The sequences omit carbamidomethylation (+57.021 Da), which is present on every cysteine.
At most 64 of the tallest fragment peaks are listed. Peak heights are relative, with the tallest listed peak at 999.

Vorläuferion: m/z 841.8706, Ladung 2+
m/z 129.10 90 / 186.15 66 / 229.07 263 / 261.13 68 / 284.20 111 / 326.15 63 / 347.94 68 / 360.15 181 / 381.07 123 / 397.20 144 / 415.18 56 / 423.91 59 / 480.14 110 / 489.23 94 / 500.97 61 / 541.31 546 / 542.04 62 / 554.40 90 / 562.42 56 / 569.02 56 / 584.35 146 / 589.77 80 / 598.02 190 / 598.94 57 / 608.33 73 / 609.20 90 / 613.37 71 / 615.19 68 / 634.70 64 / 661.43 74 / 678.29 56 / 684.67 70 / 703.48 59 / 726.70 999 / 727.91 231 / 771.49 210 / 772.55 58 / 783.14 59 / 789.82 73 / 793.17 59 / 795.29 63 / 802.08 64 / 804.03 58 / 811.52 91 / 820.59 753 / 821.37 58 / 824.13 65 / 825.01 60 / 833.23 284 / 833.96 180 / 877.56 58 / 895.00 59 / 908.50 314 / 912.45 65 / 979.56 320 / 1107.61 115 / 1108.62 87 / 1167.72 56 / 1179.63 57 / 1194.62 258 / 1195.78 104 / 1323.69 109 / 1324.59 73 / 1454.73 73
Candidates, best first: {"[Carbamyl]-GQMESGAAHYQTFGR": 0.85, "something unlisted": 0.15}
Molecular formula: C70H103N23O24S; Mass error: -0.0 ppm; Explained intensity: 48%; Bonds covered: 10 of 14; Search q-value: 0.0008; Order not fixed by the main ion series: G1-Q2, G6-A7, T12-F13, G14-R15
Peaks accounted for:
ion	m/z
b2	229.07
b3	360.15
y4	480.14
b4	489.23
y10^2	554.40
y11^2	598.02
y5	608.33
b6-H2O	615.19
b13^2	726.70
y6	771.49
y6 M+1	772.55
prec-H2O^2	833.23
y7	908.50
b9	912.45
y8	979.56
y10	1107.61
y10 M+1	1108.62
y11	1194.62
y11 M+1	1195.78
y12	1323.69
y12 M+1	1324.59
y13	1454.73

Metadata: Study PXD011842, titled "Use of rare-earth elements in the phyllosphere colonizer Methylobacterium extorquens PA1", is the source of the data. The sample under study is from Methylorubrum extorquens PA1. The sample: strain: PA1; material: bacterial cells; setting: in planta (Arabidopsis thaliana phyllosphere). Protein cleavage by trypsin. The mass spectrometer used was Orbitrap Fusion, with HCD as the fragmentation method. Fragment masses are of low resolution, good to about 0.5 m/z.